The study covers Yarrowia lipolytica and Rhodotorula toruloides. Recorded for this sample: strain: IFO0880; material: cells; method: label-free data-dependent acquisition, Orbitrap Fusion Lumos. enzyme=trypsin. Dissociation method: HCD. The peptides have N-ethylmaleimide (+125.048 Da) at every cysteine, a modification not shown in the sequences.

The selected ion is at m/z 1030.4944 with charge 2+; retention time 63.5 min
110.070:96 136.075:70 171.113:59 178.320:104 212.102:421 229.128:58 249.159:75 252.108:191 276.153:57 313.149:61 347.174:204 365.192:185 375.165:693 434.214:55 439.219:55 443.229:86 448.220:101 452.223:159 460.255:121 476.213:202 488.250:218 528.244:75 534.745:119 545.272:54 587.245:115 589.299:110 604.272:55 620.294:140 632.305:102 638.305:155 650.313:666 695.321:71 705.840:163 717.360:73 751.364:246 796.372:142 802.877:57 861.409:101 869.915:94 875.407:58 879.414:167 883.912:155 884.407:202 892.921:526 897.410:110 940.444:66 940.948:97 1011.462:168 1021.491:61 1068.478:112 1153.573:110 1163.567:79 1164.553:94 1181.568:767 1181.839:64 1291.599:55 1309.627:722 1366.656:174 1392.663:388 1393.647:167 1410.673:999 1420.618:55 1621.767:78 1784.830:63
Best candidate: HNISWGTTNGIQTPNYIGS
Reliability: 0.99
PTMs: none; Molecular formula: C90H134N26O30; Theoretical neutral mass: 2058.9759 Da; Precursor error: -0.8 ppm; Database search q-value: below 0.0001; Order not fixed by the main ion series: H1-N2, P14-N15, I17-S19
Ions assigned: 276.153 = y(3)+, 439.219 = y(4)+, 650.313 = y(6)+, 751.364 = y(7)+, 879.414 = y(8)+, 1163.567 = y(11)+, 252.108 = b(2)+, 365.192 = b(3)+, 452.223 = b(4)+, 638.305 = b(5)+, 695.321 = b(6)+, 796.372 = b(7)+, 1011.462 = b(9)+, 1068.478 = b(10)+, 534.745 = b(10)++, 1181.568 = b(11)+, 1309.627 = b(12)+, 1410.673 = b(13)+, 705.840 = b(13)++, 1621.767 = b(15)+, 1784.830 = b(16)+, 892.921 = b(16)++, 632.305 = y(6)-H2O+, 861.409 = y(8)-H2O+, 434.214 = b(4)-H2O+, 620.294 = b(5)-H2O+, 1392.663 = b(13)-H2O+, 1393.647 = b(13)-NH3+, 802.877 = b(15)-NH3++, 883.912 = b(16)-H2O++, 884.407 = b(16)-NH3++, 940.948 = b(17)-NH3++, 1153.573 = a(11)+, 1021.491 = precursor-H2O++, 171.113 = int. GI, 212.102 = int. PN, 313.149 = int. TPN, 375.165 = int. PNY, 448.220 = int. NYIG, 476.213 = int. TPNY, 488.250 = int. PNYI, 545.272 = int. PNYIG, 110.070 = imm. H, 136.075 = imm. Y